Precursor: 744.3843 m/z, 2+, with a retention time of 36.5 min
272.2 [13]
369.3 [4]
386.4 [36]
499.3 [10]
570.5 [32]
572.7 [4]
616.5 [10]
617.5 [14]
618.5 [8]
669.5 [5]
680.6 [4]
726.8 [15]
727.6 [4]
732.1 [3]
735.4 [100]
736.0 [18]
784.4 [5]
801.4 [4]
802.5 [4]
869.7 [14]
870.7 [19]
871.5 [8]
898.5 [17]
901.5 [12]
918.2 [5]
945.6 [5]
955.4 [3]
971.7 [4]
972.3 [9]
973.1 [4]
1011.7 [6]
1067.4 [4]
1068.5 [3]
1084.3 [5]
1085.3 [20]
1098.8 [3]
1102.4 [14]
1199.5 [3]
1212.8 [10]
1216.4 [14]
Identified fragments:
272.2  y_2
386.4  y_3
499.3  y_4
570.5  y_5
669.5  y_6
784.4  y_7
898.5  y_8
1011.7  y_9
1098.8  y_10
1212.8  y_11
680.6  y_12++
918.2  b_8
1102.4  b_10
1216.4  b_11
369.3  y_3-NH3
801.4  b_7-H2O
901.5  b_8-NH3
972.3  b_9-NH3
1085.3  b_10-NH3
1199.5  b_11-NH3
735.4  precursor-H2O++
973.1  b_9-NH3 13C
Suggested sequence: QFNSLNDVAINPR
Certainty: 99%
Alternative assignments: -
Modifications: none; Theoretical neutral mass: 1486.7528 Da; Explained intensity: 70%; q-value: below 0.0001; Measured neutral mass: 1486.754 Da

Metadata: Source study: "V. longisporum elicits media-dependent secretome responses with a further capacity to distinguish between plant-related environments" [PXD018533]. The sample under study is from Verticillium longisporum. Conditions of this sample: strain: Vl43; material: culture supernatant (exoproteome); medium: simulated xylem medium; time: 4 days in test medium after 4 days pre-culture. Digestion protease: trypsin. Spectra were acquired by CID fragmentation; the instrument was LTQ Orbitrap Velos. Fragment m/z values are accurate only to about 0.5.